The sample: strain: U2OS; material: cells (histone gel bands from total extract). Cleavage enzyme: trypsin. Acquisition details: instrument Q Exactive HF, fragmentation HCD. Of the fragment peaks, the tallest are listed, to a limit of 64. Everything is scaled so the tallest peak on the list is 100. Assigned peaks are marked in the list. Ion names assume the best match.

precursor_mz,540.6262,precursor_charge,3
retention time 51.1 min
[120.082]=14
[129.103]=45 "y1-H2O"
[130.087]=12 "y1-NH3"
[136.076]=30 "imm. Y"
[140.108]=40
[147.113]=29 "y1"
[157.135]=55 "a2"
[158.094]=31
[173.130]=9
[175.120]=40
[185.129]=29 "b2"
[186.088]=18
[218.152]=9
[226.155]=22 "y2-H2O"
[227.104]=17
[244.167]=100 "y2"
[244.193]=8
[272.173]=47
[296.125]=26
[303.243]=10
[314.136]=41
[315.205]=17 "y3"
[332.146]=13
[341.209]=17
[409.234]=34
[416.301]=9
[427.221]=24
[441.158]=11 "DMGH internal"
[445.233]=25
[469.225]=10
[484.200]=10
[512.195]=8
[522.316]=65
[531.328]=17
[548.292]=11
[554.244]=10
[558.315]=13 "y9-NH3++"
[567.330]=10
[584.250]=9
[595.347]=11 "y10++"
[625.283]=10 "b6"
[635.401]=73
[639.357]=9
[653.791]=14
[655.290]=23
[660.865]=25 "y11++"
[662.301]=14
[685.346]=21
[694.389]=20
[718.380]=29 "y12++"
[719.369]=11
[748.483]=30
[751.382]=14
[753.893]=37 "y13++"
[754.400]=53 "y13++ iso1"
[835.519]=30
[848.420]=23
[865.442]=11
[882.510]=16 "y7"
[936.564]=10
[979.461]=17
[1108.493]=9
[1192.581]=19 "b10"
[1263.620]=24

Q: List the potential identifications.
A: IADMGHLKYYLAPK
Confidence in the match: 99%
Other contenders: none close